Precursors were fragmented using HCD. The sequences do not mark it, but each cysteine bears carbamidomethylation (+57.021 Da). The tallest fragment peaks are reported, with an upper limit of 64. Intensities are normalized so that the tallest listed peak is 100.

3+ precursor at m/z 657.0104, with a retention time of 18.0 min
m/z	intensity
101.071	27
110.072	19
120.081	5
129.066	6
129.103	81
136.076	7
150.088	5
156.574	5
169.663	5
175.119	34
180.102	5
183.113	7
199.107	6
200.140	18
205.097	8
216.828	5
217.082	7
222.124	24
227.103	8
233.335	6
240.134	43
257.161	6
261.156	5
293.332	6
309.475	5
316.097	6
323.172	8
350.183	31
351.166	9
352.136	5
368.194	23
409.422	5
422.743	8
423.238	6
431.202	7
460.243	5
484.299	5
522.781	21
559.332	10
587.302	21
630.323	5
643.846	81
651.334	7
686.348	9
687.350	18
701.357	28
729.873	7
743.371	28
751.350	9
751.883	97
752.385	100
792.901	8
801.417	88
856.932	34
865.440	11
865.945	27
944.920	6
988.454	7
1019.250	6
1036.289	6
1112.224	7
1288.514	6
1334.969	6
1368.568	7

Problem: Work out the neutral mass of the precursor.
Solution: Neutral mass: 1968.009 Da; formula: (m/z − 1.00728) × 3.

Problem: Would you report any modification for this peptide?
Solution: Yep: cyclisation to pyroglutamate on the N-terminus.

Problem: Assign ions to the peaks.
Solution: 175.119 [y1] | 559.332 [y4] | 422.743 [y6 2+] | 522.781 [y8 2+] | 587.302 [y9 2+] | 643.846 [y10 2+] | 701.357 [y11 2+] | 751.883 [y12 2+] | 801.417 [y13 2+] | 865.440 [y14 2+] | 240.134 [b2] | 368.194 [b3] | 743.371 [y12-NH3 2+] | 792.901 [y13-NH3 2+] | 856.932 [y14-NH3 2+] | 222.124 [b2-H2O] | 350.183 [b3-H2O] | 351.166 [b3-NH3] | 651.334 [precursor-NH3 3+] | 217.082 [internal-TD] | 257.161 [internal-KQ] | 101.071 [imm Q] | 752.385 [y12 2+ iso1]

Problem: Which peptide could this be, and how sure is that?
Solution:
- [Gln->pyro-Glu]-QKQVTDLEAEREQKQR, probability 0.99

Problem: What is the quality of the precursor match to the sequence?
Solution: The expected m/z is 657.0081, making the error +3.5 ppm.

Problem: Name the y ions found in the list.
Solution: y1, y4, y6, y8, y9, y10, y11, y12, y13 and y14.